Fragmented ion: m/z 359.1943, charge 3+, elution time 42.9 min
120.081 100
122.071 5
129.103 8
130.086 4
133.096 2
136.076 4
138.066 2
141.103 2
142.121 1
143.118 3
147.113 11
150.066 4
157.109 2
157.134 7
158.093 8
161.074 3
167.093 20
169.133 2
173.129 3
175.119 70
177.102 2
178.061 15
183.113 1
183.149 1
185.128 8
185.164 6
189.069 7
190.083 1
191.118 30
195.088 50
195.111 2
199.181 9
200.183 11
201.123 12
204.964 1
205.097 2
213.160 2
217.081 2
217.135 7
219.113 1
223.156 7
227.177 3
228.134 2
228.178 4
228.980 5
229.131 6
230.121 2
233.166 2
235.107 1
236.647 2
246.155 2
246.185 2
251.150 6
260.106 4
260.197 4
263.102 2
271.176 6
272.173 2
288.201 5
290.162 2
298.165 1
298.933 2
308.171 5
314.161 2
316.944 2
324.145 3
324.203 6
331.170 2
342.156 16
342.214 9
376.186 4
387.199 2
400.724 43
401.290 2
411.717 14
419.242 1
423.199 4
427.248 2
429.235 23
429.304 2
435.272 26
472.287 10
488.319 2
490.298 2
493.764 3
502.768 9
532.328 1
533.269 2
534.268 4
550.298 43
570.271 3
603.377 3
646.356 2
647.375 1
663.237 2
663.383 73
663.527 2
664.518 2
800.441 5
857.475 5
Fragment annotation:
imm. F	120.081
y1-H2O	157.109
y1-NH3	158.093
int. GH-CO	167.093
y1	175.119
int. FG-CO	177.102
a2	191.118
int. GH	195.088
int. FG	205.097
b2	219.113
int. HL-CO	223.156
int. DF-CO	235.107
int. HL	251.150
int. DF	263.102
y2-NH3	271.176
y2	288.201
int. GHL	308.171
int. FGH	342.156
int. LDF	376.186
y6^2	400.724
int. GHLD	423.199
y7^2	429.235
y3	435.272
y8-H2O^2	493.764
y8^2	502.768
y4-NH3	533.269
y4	550.298
y5-NH3	646.356
y5	663.383
y6	800.441
Possible peptides:
1) AFGHLDFIR: 99%
Modifications: none; Chemical formula: C51H74N14O12; Precursor error: +0.0 ppm; Bond coverage: 8 of 8; Residues whose order the peaks leave open: none

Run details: Sample details: organism: Metallosphaera javensis and Candidatus Micrarchaeota ARM-1; material: whole cells; treatment: co-culture with symbiont ARM-1. Proteolysis was carried out with trypsin. Data were collected with HCD fragmentation on Orbitrap Exploris 480.